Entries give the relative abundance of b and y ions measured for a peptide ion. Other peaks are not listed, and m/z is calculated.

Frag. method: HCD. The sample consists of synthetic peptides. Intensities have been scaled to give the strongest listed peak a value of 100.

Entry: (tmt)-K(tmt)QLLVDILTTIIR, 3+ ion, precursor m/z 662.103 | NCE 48
175.119 39 = y1 / 288.203 5 = y2 / 294.218 16 = b1++ / 358.247 55 = b2++ / 401.287 23 = y3 / 414.789 37 = b3++ / 471.331 23 = b4++ / 502.335 5 = y4 /
520.865 11 = b5++ / 578.379 100 = b6++ / 587.428 9 = b1 / 603.382 8 = y5 / 634.921 15 = b7++ / 691.463 4 = b8++ / 715.487 5 = b2 / 716.466 8 = y6 /
828.571 3 = b3 / 829.551 20 = y7 / 941.655 1 = b4 / 944.578 7 = y8 / 1043.646 5 = y9 / 1155.750 4 = b6 / 1397.873 1 = y12

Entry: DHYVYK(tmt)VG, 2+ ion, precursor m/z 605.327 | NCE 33
253.093 100 = b2 / 416.156 62 = b3 / 515.225 15 = b4 / 518.277 19 = b6++ / 532.366 24 = y3 / 547.813 8 = y7++ / 567.811 8 = b7++ / 678.288 4 = b5 /
695.429 56 = y4 / 794.497 49 = y5 / 957.561 43 = y6

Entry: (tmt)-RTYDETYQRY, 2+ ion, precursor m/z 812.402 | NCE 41
182.081 9 = y1 / 338.182 11 = y2 / 386.271 20 = b1 / 447.730 14 = b5++ / 466.241 12 = y3 / 498.253 12 = b6++ / 643.814 18 = b8++ / 650.382 8 = b3 /
721.865 12 = b9++ / 730.352 26 = y5 / 765.409 100 = b4 / 859.394 59 = y6 / 894.452 23 = b5 / 974.421 13 = y7 / 995.500 19 = b6 / 1137.485 10 = y8 /
1158.563 14 = b7 / 1238.532 19 = y9 / 1286.621 25 = b8

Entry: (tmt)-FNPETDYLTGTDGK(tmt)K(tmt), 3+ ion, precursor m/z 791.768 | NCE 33
367.270 1 = y2++ / 376.276 17 = y1 / 377.239 25 = b1 / 395.781 100 = y3++ / 453.295 6 = y4++ / 491.282 53 = b2 / 503.818 8 = y5++ / 532.329 17 = y6++ /
582.853 18 = y7++ / 639.395 10 = y8++ / 717.377 14 = b4 / 720.927 38 = y9++ / 778.440 7 = y10++ / 790.555 22 = y3 / 828.964 12 = y11++ / 893.485 2 = y12++ /
905.582 8 = y4 / 933.452 43 = b6 / 942.012 44 = y13++ / 999.033 15 = y14++ / 999.515 18 = b14++ / 1006.630 3 = y5 / 1063.651 21 = y6 / 1096.515 17 = b7 /
1164.699 19 = y7 / 1209.599 7 = b8 / 1277.783 2 = y8 / 1583.743 10 = b12

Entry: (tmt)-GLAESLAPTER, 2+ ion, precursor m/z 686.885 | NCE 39
175.119 36 = y1 / 287.192 15 = b1 / 304.162 3 = y2 / 400.276 12 = b2 / 471.313 10 = b3 / 502.262 10 = y4 / 573.299 5 = y5 / 600.355 14 = b4 /
686.383 8 = y6 / 687.387 100 = b5 / 773.415 9 = y7 / 800.472 15 = b6 / 871.509 16 = b7 / 902.458 3 = y8 / 973.495 5 = y9 / 1086.579 2 = y10

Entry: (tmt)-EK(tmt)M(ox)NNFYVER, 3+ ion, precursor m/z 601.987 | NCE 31
175.119 100 = y1 / 304.162 2 = y2 / 358.739 9 = b2++ / 359.213 8 = b1 / 403.230 3 = y3 / 432.257 4 = b3++ / 489.278 5 = b4++ / 546.300 16 = b5++ /
619.834 21 = b6++ / 701.365 25 = b7++ / 713.362 15 = y5 / 723.374 5 = y9++ / 750.900 20 = b8++ / 815.421 41 = b9++ / 827.405 6 = y6 / 941.448 6 = y7

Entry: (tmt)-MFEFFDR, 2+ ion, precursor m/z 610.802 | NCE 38
175.119 100 = y1 / 290.146 4 = y2 / 361.211 23 = b1 / 437.214 3 = y3 / 508.279 13 = b2 / 584.283 19 = y4 / 637.322 47 = b3 / 713.325 4 = y5 /
784.390 27 = b4 / 860.394 11 = y6 / 931.459 5 = b5 / 1046.485 18 = b6

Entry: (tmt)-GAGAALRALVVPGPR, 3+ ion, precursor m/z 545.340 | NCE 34
175.119 16 = y1 / 213.627 4 = y4++ / 272.172 3 = y2 / 287.192 4 = b1 / 329.193 2 = y3 / 358.229 3 = b2 / 413.758 39 = b7++ / 426.246 32 = y4 /
482.806 3 = y9++ / 486.287 12 = b4 / 505.819 9 = b9++ / 525.314 21 = y5 / 555.353 45 = b10++ / 557.324 36 = b5 / 604.887 100 = b11++ / 624.383 21 = y6 /
638.896 6 = y13++ / 653.414 5 = b12++ / 670.409 8 = b6 / 674.415 7 = y14++ / 681.925 45 = b13++ / 730.451 7 = b14++ / 737.467 16 = y7 / 808.504 24 = y8

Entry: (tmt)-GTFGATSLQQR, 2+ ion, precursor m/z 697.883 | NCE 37
175.119 95 = y1 / 287.192 29 = b1 / 303.178 7 = y2 / 388.239 26 = b2 / 431.236 10 = y3 / 535.308 21 = b3 / 592.329 42 = b4 / 631.352 19 = y5 /
663.366 56 = b5 / 732.400 12 = y6 / 764.414 37 = b6 / 803.437 15 = y7 / 851.446 100 = b7 / 860.458 34 = y8 / 964.530 40 = b8 / 1007.527 43 = y9 /
1092.589 32 = b9 / 1108.575 24 = y10 / 1220.647 34 = b10

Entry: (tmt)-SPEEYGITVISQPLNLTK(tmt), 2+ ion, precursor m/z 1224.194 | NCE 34
317.202 56 = b1 / 376.276 58 = y1 / 477.323 42 = y2 / 543.298 20 = b3 / 590.407 20 = y3 / 672.340 40 = b4 / 704.450 26 = y4 / 835.404 24 = b5 /
892.425 27 = b6 / 914.587 100 = y6 / 1005.509 28 = b7 / 1042.646 12 = y7 / 1106.557 23 = b8 / 1129.678 34 = y8 / 1205.625 18 = b9 / 1242.762 23 = y9 /
1318.709 19 = b10 / 1341.830 9 = y10 / 1405.741 8 = b11 / 1442.878 10 = y11 / 1533.800 8 = b12